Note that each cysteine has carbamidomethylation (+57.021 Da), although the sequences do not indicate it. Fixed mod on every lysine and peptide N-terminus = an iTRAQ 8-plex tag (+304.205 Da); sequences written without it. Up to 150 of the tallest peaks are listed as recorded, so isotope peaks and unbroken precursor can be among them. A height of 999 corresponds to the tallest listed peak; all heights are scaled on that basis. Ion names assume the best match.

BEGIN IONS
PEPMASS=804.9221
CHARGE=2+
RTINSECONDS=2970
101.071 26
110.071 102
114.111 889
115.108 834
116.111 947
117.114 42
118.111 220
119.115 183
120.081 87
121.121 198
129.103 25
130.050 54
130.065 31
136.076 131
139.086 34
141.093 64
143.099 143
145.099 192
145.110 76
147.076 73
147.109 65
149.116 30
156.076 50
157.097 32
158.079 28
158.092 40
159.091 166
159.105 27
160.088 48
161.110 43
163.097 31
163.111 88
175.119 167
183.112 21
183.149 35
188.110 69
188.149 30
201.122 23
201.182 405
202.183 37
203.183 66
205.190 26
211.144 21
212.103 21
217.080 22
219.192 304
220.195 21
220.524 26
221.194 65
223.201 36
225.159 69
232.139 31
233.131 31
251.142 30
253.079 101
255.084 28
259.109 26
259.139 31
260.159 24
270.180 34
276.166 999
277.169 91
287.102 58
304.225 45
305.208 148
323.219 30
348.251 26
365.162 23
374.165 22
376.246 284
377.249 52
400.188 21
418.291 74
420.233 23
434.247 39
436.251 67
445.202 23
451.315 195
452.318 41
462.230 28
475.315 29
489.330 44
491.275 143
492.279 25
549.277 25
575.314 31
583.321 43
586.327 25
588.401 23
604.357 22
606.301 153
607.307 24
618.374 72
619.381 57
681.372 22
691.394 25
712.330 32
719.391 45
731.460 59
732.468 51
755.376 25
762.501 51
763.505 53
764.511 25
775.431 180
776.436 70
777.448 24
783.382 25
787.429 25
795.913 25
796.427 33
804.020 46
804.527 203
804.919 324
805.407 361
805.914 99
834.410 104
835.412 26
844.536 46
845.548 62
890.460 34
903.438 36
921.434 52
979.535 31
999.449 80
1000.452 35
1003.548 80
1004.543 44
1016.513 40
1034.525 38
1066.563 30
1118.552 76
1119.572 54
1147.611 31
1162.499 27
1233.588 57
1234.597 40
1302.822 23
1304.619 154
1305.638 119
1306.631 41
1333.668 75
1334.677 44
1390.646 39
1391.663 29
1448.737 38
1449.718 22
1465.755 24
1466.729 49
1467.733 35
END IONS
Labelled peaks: 114.111 -> tag reporter; 115.108 -> tag reporter; 116.111 -> tag reporter; 117.114 -> tag reporter; 118.111 -> tag reporter; 119.115 -> tag reporter; 121.121 -> tag reporter; 158.092 -> y1-NH3; 175.119 -> y1; 259.139 -> y2-NH3; 276.166 -> y2; 277.169 -> y2 iso1; 348.251 -> a1; 374.165 -> y3-NH3; 376.246 -> b1; 377.249 -> b1 iso1; 445.202 -> y4-NH3; 462.230 -> y4; 491.275 -> b2; 492.279 -> b2 iso1; 575.314 -> y5; 606.301 -> b3; 607.307 -> b3 iso1; 691.394 -> a4; 719.391 -> b4; 775.431 -> y7; 776.436 -> y7 iso1; 795.913 -> p-H2O(2+); 804.919 -> p(2+); 834.410 -> b5; 835.412 -> b5 iso1; 890.460 -> y8; 903.438 -> b6-H2O; 921.434 -> b6; 1003.548 -> y9; 1004.543 -> y9 iso1; 1016.513 -> b7-H2O; 1034.525 -> b7; 1118.552 -> y10; 1147.611 -> b8; 1233.588 -> y11; 1234.597 -> y11 iso1; 1333.668 -> b10; 1334.677 -> b10 iso1
Candidate: ADDLDSLLADTR (prob. 0.99)
PTMs: only the fixed ones; Molecular formula: C60[13C]7H113N18[15N]O26; Explained intensity: 52%; Bond coverage: 10 of 11; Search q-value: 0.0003; From protein: Laminin subunit alpha (C7M84_002668, A0A423TQC0); Protein positions: 2256-2267; Species: Penaeus vannamei; Neutral mass: 1607.830 Da
Apparently also in the isolation window: AIEILPTLK (2+), giving 451.315 -> y1; 489.330 -> b2; 618.374 -> b3; 731.460 -> b4; 762.501 -> y4; 844.536 -> b5

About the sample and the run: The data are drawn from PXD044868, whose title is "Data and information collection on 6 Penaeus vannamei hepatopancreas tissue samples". Sample source (organism): Penaeus vannamei. Sample details: material: hepatopancreas; treatment: white spot syndrome virus infection; time: 12 h post infection. Protein cleavage by trypsin. Spectrometer: Q Exactive HF.